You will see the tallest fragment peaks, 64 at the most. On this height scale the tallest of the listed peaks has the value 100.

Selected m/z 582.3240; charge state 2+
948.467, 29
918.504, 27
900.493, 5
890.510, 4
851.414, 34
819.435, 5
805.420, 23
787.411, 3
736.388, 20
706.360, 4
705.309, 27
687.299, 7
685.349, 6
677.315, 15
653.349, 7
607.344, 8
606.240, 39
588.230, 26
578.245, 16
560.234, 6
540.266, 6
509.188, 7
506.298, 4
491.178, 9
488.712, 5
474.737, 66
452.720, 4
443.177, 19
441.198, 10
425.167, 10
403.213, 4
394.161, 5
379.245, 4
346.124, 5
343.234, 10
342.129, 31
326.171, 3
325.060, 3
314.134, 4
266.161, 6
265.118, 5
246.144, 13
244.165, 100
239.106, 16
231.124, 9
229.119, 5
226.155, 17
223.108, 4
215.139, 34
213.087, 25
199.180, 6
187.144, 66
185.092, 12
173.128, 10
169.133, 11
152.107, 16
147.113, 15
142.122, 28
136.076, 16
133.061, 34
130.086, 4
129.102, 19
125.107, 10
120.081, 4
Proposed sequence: KHPEVDVLIN, probability 0.85
Modified residues: none
Molecular formula: C52H86N14O16
Calculated mass: 1162.6346 Da
Matched intensity: 12%
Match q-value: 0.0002
Taxon: Homo sapiens
Precursor neutral mass: 1162.633 Da
Termini: one end was not made by the enzyme
Order not shown by the fragments: K1-H2, P3-V7
Annotated peaks: 133.06 = y(1), 229.12 = y(2)-NH3, 246.14 = y(2), 266.16 = b(2), 403.21 = b(7)^2+, 787.41 = b(7)-H2O, 805.42 = b(7), 890.51 = a(8), 900.49 = b(8)-H2O, 918.50 = b(8)

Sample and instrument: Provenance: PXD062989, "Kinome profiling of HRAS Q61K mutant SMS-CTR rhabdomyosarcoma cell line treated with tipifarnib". The sample material stems from Homo sapiens. Recorded for this sample: strain: SMS-CTR; material: rhabdomyosarcoma cell line; genotype: HRAS Q61K mutant; extract: multiplexed kinase inhibitor bead enrichment. Digest: trypsin. The peptide ions were fragmented by HCD; the mass spectrometer was Q Exactive HF.